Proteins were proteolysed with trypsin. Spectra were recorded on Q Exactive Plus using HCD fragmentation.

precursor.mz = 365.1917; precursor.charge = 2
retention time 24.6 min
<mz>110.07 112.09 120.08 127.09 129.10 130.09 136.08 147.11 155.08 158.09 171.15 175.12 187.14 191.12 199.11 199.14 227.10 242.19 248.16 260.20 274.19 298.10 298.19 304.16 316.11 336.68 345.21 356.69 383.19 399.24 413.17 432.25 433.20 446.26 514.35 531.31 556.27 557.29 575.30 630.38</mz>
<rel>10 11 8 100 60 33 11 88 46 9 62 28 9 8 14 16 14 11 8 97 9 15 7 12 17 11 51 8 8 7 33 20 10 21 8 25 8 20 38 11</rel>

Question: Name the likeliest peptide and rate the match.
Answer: GPEADIK (0.99)

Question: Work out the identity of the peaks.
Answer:
ion	m/z
a2	127.09
y1-H2O	129.10
y1-NH3	130.09
y1	147.11
b2	155.08
int. PE-CO	199.11
int. PE	227.10
y2-H2O	242.19
y2	260.20
int. EAD-H2O	298.10
int. EAD	316.11
y6++	336.68
int. PEAD	413.17
y4	446.26
y5-H2O	557.29
y5	575.30

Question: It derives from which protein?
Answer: Neuroblast differentiation-associated protein AHNAK (AHNAK, Q09666), residues 4752 to 4758.

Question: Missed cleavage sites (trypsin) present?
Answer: Missed cleavages: none.

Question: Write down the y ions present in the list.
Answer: y1, y2, y4, y5 and y6.

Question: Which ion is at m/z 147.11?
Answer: The peak at m/z 147.11 comes from y1, that is, the last residue (K), charge 1+.